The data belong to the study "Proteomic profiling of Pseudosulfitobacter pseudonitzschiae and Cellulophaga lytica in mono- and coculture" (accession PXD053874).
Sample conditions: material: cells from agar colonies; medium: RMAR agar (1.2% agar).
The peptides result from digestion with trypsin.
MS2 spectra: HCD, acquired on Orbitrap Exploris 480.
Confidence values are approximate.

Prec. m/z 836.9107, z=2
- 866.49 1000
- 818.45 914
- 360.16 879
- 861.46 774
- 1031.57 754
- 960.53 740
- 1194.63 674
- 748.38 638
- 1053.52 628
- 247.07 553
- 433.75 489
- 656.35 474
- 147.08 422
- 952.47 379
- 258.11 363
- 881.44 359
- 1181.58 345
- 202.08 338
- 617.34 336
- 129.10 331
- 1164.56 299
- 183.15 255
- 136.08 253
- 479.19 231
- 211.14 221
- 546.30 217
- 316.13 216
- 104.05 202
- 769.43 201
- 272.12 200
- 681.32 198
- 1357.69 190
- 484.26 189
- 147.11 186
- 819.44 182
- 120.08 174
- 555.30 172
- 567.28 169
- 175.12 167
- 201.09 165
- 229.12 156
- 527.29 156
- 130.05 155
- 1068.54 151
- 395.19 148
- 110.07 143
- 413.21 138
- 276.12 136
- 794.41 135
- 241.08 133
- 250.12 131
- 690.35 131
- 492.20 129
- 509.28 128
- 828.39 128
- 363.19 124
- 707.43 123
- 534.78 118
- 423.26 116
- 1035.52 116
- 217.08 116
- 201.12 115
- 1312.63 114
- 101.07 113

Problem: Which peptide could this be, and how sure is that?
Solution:
  NSNYYAVIMAGGIGSR 0.99

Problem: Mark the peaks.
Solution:
104.05: immonium M
136.08: immonium Y
175.12: y1
202.08: b2
316.13: b3
479.19: b4
546.30: y6
617.34: y7
748.38: y8
828.39: p-NH3^2+
861.46: y9
960.53: y10
1031.57: y11
1194.63: y12
1357.69: y13

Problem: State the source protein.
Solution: mannose-1-phosphate guanylyltransferase (Celly_2076, F0REC2, Cellulophaga lytica), residues 2 to 17.

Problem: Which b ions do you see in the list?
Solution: b2, b3 and b4.

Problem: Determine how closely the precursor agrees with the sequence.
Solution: The error is +1.8 ppm, given a calculated m/z of 836.9092.

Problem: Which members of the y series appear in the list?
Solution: y1, y6, y7, y8, y9, y10, y11, y12 and y13.